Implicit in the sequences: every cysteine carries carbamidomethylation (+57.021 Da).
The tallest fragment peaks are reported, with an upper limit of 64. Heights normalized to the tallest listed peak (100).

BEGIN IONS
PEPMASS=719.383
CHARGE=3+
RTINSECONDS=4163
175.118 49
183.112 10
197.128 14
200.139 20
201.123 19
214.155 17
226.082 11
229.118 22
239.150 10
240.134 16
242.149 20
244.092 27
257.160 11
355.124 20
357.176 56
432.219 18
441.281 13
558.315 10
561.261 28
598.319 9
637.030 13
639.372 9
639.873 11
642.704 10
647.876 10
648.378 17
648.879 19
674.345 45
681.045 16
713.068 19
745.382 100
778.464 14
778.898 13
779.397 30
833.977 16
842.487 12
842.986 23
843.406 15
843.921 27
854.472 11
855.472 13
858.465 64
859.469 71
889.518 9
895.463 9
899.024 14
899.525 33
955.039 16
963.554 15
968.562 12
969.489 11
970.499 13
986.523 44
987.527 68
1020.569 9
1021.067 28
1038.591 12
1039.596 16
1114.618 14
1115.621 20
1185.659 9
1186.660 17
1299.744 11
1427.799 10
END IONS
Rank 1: IDQLQEELLHTQLKYQR as its M+1 isotope
Confidence: speculative
Close rivals: n/a
Labelled peaks: 175.12 is y1; 201.12 is a2; 229.12 is b2; 357.18 is b3; 598.32 is b5; 969.49 is b8; 970.50 is b8 iso1; 1186.66 is y9; 1299.74 is y10

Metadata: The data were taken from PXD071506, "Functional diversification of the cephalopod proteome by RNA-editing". The study's record names Homo sapiens and Doryteuthis pealeii. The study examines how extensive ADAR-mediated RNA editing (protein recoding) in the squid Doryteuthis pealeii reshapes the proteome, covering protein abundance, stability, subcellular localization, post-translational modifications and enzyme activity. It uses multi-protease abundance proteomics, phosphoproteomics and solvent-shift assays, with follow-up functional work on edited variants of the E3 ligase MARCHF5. Protease for the digest: trypsin. Instrument and fragmentation method: Orbitrap Exploris 480, HCD.